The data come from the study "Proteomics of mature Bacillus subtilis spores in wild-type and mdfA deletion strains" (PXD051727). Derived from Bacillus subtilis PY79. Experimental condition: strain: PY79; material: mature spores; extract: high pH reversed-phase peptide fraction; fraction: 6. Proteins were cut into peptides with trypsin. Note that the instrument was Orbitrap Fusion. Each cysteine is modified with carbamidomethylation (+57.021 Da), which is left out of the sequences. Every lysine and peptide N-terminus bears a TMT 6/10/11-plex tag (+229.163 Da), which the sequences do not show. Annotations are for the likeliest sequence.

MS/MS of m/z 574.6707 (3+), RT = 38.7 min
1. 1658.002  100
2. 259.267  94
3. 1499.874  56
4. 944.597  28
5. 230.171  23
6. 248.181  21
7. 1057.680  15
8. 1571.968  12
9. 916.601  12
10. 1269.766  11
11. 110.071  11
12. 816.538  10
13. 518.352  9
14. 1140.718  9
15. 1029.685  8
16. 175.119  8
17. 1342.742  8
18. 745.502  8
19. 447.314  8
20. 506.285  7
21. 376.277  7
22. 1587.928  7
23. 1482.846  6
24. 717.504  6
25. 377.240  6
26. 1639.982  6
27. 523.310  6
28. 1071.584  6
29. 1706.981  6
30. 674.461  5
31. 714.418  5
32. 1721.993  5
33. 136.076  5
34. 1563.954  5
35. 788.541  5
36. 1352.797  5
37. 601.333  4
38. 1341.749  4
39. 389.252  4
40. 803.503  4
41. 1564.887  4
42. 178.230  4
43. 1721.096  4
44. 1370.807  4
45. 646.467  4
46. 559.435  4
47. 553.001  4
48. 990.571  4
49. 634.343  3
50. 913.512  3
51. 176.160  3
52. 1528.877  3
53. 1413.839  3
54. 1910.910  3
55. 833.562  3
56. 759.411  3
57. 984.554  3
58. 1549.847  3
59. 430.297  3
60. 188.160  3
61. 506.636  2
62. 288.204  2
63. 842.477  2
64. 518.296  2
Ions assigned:
y1 175.12
whole tag 230.17
y2 288.20
y3 389.25
y4 518.30
a1 559.44
y5-CH4SO 601.33
a2 646.47
b2 674.46
y6-CH4SO 714.42
a3 717.50
b3 745.50
a4 788.54
b4 816.54
y7-CH4SO 842.48
y8-CH4SO 913.51
a5 916.60
b5 944.60
y9-CH4SO 984.55
a6 1029.69
b6 1057.68
y10-CH4SO 1071.58
b7-CH4SO 1140.72
b8-CH4SO 1269.77
b9-CH4SO 1370.81
Peptide matches:
- KSAAQLM[+15.9949]ETIR | secure
PTMs: oxidation on M7 | Calculated monoisotopic mass: 1720.9911 Da | Share of listed intensity explained: 30% | Bonds covered: 9 of 10 | Source protein: Dihydroxy-acid dehydratase (ilvD, P51785) | Position in protein: 234-244 | Taxon: Bacillus subtilis | Order taken from the database: K1-S2